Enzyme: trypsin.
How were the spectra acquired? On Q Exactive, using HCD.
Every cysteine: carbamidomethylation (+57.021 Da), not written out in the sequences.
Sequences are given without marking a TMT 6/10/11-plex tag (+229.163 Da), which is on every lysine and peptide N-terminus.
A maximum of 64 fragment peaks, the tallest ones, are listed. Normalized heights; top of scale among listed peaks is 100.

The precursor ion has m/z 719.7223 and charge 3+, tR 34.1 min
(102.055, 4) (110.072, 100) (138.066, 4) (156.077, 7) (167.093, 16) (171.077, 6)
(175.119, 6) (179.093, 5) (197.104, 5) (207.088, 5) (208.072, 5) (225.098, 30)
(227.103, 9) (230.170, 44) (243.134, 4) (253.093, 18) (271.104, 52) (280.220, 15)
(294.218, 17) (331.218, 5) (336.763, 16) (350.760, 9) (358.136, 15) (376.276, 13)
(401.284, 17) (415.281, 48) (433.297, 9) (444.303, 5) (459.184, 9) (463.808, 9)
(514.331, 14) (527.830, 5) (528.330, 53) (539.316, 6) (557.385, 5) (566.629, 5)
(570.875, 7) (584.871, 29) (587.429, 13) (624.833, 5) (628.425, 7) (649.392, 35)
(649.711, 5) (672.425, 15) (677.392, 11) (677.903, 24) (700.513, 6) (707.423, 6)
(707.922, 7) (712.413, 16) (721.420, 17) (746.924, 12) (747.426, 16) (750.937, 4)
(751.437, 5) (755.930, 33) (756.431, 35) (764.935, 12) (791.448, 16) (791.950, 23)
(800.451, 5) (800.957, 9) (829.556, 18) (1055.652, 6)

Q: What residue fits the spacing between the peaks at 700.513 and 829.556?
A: Between the peaks lies a gap of 129.043, matching glutamate (E), for which the residue mass is 129.043.

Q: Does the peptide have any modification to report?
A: No modifications to list.

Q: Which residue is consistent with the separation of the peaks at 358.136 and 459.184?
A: The peaks are 101.048 apart, matching threonine (T) with residue mass 101.048.

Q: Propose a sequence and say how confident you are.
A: KIEPELEGSSAVTSHD 0.99

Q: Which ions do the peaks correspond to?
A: imm E at 102.055 | imm H at 110.072 | int SH-CO at 197.104 | int SH-H2O at 207.088 | int SH at 225.098 | int EP at 227.103 | intact tag at 230.170 | int IE at 243.134 | y2-H2O at 253.093 | y2 at 271.104 | b1^2+ at 294.218 | b2^2+ at 350.760 | y3 at 358.136 | b3^2+ at 415.281 | y4 at 459.184 | b4^2+ at 463.808 | b5^2+ at 528.330 | b6^2+ at 584.871 | b1 at 587.429 | b7^2+ at 649.392 | b8^2+ at 677.903 | b2 at 700.513 | b9-H2O^2+ at 712.413 | b9^2+ at 721.420 | b10-H2O^2+ at 755.930 | b10-H2O^2+ iso1 at 756.431 | b10^2+ at 764.935 | b11-H2O^2+ at 791.448 | b11-H2O^2+ iso1 at 791.950 | b11^2+ at 800.451 | b11^2+ iso1 at 800.957 | b3 at 829.556 | b5 at 1055.652

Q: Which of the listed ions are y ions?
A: y2, y3 and y4.

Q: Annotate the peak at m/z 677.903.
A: The signal at m/z 677.903 corresponds to b8^2+, namely the first 8 residues (KIEPELEG), charge 2+.